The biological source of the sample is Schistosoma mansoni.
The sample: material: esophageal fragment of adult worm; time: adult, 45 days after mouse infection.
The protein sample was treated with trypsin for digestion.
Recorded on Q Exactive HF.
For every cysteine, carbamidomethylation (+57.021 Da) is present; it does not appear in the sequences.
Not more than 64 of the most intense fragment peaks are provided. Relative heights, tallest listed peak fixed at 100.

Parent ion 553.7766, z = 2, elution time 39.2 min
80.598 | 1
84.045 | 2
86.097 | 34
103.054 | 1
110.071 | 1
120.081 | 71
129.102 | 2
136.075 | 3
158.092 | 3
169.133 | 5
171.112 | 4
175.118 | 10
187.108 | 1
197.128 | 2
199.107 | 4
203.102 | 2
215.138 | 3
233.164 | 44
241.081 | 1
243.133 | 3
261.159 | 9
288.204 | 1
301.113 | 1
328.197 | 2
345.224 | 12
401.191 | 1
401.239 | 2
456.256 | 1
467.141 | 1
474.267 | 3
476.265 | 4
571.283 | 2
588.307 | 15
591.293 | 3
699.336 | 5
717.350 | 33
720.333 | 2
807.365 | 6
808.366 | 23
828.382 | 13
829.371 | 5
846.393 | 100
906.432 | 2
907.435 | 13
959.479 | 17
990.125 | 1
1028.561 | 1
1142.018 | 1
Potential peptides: {"FLEENEGLR": "99%"}
Modified residues: none; Monoisotopic mass: 1105.5404 Da; Precursor error: -1.6 ppm; Measured neutral mass: 1105.539 Da; Stretches of unproven order: none
Matched peaks:
mz,ion
175.118,y1
288.204,y2
345.224,y3
474.267,y4
588.307,y5
717.350,y6
846.393,y7
959.479,y8
261.159,b2
158.092,y1-17
328.197,y3-17
456.256,y4-18
571.283,y5-17
699.336,y6-18
828.382,y7-18
829.371,y7-17
233.164,a2
171.112,internal GL
215.138,internal LE-28
243.133,internal LE
301.113,internal NEG
84.045,Imm-E-18
86.097,Imm-L/I
120.081,Imm-F